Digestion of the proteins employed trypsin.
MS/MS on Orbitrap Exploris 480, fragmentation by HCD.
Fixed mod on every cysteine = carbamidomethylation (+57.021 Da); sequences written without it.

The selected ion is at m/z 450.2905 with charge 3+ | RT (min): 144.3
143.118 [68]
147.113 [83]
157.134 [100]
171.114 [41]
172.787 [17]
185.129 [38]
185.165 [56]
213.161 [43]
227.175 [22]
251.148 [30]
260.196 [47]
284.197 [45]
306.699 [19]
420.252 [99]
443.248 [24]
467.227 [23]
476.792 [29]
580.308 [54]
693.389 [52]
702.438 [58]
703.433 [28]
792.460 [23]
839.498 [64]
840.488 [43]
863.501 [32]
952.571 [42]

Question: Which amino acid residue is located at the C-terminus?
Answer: Lysine, K.

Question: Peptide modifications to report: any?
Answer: Nope.

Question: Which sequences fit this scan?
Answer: IAVILHSLEILK (0.99)

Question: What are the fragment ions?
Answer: int AV-CO 143.118; y1 147.113; a2 157.134; int AV 171.114; b2 185.129; int VI-CO 185.165; int VI 213.161; int IL 227.175; int LH 251.148; y2 260.196; b3 284.197; y7^2+ 420.252; int SLEI 443.248; int HSLE 467.227; y8^2+ 476.792; y6 702.438; y7 839.498; y8 952.571

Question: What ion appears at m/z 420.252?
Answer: m/z 420.252 represents y7^2+, namely the last 7 residues (HSLEILK), charge 2+.

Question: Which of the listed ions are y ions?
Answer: y1, y2, y6, y7 and y8.